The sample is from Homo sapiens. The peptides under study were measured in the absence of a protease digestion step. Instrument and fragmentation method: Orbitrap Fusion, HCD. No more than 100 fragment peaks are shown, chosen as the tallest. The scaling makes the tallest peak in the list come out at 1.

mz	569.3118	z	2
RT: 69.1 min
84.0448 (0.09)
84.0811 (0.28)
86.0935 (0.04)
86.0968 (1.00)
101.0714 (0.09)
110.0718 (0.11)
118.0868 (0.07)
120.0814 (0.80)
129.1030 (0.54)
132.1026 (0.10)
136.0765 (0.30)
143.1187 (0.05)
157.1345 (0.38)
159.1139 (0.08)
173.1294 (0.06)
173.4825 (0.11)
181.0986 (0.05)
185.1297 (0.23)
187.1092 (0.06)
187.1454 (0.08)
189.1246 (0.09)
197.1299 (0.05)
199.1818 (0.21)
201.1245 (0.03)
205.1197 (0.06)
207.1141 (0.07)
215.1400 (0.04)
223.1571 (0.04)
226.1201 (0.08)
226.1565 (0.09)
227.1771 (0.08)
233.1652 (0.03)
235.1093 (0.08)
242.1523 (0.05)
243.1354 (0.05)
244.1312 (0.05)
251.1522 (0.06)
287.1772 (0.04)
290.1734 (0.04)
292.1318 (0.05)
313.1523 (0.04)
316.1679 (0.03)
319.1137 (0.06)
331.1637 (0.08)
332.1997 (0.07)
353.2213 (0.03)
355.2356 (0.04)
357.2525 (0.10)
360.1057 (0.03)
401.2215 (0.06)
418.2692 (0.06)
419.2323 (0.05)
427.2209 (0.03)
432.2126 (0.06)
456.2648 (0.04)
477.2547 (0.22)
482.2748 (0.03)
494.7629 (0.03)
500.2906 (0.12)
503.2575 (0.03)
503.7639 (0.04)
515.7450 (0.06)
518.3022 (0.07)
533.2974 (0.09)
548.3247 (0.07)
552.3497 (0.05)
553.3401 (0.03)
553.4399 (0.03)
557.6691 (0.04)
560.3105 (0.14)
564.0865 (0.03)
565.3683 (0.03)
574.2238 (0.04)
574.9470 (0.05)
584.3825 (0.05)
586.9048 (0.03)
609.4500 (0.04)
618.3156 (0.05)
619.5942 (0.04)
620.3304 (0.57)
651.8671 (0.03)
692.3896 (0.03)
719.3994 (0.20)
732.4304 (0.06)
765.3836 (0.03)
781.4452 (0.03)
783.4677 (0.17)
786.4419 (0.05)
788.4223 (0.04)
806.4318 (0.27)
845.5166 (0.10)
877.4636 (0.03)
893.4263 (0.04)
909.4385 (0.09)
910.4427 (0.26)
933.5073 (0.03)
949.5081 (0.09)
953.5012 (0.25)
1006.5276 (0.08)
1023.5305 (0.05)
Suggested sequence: ALFSVSDKTGL
How sure: confident, 99%
Close rivals: none in contention
Modifications: none
Formula: C51H84N12O17
Monoisotopic mass: 1136.6077 Da
Explained intensity: 56%
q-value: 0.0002
Protein's organism: Homo sapiens
Residues the ladder does not order: A1-L2
Peak annotations:
m/z 132.1026: y1 +L
m/z 189.1246: y2 +G
m/z 290.1734: y3 +T
m/z 418.2692: y4 +K
m/z 533.2974: y5 +D
m/z 620.3304: y6 +S
m/z 719.3994: y7 +V
m/z 806.4318: y8 +S
m/z 953.5012: y9 +F
m/z 477.2547: y9 2+
m/z 185.1297: b2 +AL
m/z 332.1997: b3 +F
m/z 419.2323: b4 +S
m/z 518.3022: b5 +V
m/z 949.5081: b9
m/z 1006.5276: b10 +G
m/z 503.7639: b10 2+
m/z 788.4223: y8-H2O
m/z 401.2215: b4-H2O
m/z 500.2906: b5-H2O
m/z 494.7629: b10-H2O 2+
m/z 157.1345: a2
m/z 560.3105: p-H2O 2+
m/z 159.1139: SV-CO internal
m/z 187.1092: SV internal
m/z 207.1141: FS-CO internal
m/z 235.1093: FS internal
m/z 244.1312: DK internal
m/z 313.1523: SDK-H2O internal
m/z 331.1637: SDK internal
m/z 432.2126: SDKT internal
m/z 84.0811: imm. K-NH3
m/z 86.0968: imm. L/I
m/z 120.0814: imm. F